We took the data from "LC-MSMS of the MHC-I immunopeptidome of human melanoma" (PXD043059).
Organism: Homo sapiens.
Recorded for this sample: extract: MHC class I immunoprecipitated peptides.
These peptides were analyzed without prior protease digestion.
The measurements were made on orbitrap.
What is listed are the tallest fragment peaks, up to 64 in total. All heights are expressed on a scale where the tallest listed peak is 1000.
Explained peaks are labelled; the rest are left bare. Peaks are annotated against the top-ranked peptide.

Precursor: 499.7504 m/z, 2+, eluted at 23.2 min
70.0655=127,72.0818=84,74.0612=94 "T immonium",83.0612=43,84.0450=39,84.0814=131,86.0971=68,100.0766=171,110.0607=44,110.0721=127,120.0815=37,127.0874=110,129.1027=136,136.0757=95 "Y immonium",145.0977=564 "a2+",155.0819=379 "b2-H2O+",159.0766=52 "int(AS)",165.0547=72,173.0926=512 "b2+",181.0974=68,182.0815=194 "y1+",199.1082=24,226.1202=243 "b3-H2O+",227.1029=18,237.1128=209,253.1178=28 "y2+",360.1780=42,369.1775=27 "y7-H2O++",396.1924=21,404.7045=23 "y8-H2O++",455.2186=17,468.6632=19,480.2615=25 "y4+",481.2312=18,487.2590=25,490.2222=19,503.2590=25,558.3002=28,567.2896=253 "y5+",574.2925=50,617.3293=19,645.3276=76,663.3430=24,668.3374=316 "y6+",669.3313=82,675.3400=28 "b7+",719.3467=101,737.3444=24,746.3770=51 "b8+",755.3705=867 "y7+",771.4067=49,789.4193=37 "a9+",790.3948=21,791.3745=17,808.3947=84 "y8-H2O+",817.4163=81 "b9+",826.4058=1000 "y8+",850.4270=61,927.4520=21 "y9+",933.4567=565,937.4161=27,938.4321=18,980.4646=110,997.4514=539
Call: ATASTSRAAY
Match confidence: 0.99
Other contenders: -
Mods: none; Elemental formula: C41H67N13O16; Calculated mass: 997.4829 Da; Explained intensity: 59%; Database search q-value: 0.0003; Protein: Tonsoku-like protein (TONSL, Q96HA7); Residues: 783-792; Taxon: Homo sapiens